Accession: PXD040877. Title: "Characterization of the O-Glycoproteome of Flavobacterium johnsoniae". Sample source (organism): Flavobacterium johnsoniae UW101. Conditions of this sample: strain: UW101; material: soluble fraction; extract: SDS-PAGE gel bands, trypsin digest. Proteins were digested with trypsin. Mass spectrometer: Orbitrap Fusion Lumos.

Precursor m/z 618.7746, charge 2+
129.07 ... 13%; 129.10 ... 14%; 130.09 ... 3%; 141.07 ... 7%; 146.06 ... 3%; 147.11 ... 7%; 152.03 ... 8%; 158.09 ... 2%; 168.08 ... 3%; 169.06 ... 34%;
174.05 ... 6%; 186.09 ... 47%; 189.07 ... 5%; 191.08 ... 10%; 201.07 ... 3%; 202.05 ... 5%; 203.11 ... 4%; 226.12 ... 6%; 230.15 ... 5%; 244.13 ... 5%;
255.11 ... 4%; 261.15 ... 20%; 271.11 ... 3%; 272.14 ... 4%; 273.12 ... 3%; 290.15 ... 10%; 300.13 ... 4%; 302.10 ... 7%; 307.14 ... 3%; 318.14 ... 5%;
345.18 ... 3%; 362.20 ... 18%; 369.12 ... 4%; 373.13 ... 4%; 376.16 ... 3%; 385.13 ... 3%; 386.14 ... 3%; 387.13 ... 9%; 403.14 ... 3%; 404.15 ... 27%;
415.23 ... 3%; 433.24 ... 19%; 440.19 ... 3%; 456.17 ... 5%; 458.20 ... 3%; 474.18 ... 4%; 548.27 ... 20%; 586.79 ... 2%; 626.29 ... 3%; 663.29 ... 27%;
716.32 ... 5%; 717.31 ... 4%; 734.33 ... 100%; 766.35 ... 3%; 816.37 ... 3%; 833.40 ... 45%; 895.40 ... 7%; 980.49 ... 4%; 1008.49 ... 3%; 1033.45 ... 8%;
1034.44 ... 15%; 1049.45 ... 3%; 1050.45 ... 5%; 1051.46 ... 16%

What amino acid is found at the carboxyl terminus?
That is lysine (K).

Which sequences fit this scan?
GQW[+31.9898]VADDATNK [strong]

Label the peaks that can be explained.
147.11 = y1; 261.15 = y2; 362.20 = y3; 433.24 = y4; 548.27 = y5; 663.29 = y6; 734.33 = y7; 833.40 = y8; 1051.46 = y9; 186.09 = b2; 404.15 = b3; 129.10 = y1-H2O; 130.09 = y1-NH3; 244.13 = y2-NH3; 345.18 = y3-NH3; 415.23 = y4-H2O; 716.32 = y7-H2O; 717.31 = y7-NH3; 816.37 = y8-NH3; 1033.45 = y9-H2O; 1034.44 = y9-NH3; 168.08 = b2-H2O; 169.06 = b2-NH3; 386.14 = b3-H2O; 387.13 = b3-NH3; 158.09 = a2; 376.16 = a3; 290.15 = int W[+31.9898]V-CO; 302.10 = int ADD; 318.14 = int W[+31.9898]V; 373.13 = int ADDA; 403.14 = int DDAT

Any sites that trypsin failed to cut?
No site was missed.